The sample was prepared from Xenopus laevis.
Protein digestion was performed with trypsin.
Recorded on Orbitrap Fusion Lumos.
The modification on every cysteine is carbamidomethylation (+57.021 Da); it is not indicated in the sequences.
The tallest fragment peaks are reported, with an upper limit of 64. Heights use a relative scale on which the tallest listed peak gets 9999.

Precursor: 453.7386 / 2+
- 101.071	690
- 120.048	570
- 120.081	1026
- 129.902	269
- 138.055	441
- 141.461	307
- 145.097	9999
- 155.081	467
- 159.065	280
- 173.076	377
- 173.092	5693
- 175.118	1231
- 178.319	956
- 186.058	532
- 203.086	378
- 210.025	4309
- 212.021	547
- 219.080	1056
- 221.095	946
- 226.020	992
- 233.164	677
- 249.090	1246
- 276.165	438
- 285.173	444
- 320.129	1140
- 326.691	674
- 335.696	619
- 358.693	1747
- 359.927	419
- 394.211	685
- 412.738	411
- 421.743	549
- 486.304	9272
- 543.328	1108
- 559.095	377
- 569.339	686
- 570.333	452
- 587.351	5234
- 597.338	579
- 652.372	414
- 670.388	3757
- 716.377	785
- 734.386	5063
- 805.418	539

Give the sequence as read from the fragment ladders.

With a charge of 2+, the precursor at m/z 453.7386 amounts to 905.463 Da as a neutral molecule.

y-ion ladder, read starting at the C-terminus, from H2O plus a proton (19.018):
y1 175.118: +156.100 = R
y2 276.165: +101.047 = T
y4 486.304: +210.139 = a gap that could be L/I + P
y5 587.351: +101.047 = T
y6 734.386: +147.035 = M(+15.99)
y7 805.418: +71.032 = A
Delta mass, final y ion to intact peptide (MH+): 101.05 = T

b ladder from the N-terminus, baseline proton = 1.007:
b2 173.092: +172.085 = a gap that could be A + T
b3 320.129: +147.037 = M(+15.99)

These singly charged ions give only part of the sequence: TAM(ox)T[210.139]TR.

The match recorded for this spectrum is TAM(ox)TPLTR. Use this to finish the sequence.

PL accounts for the 210.139 gap (calc. 210.137).
Total: 905.464 Da calculated, 905.463 Da from the precursor.

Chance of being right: 99%
Interpreted peaks: {"y1": 175.118, "y2": 276.165, "y4": 486.304, "y5": 587.351, "y6": 734.386, "y7": 805.418, "b2": 173.092, "b3": 320.129, "y5-H2O": 569.339, "y5-H2O++": 285.173, "y6-CH4SO": 670.388, "y6-H2O": 716.377, "y6-H2O++": 358.693, "y7-H2O++": 394.211, "b2-H2O": 155.081, "a2": 145.097, "int AM(ox)": 219.080, "int M(ox)T-CO": 221.095, "int M(ox)T": 249.090}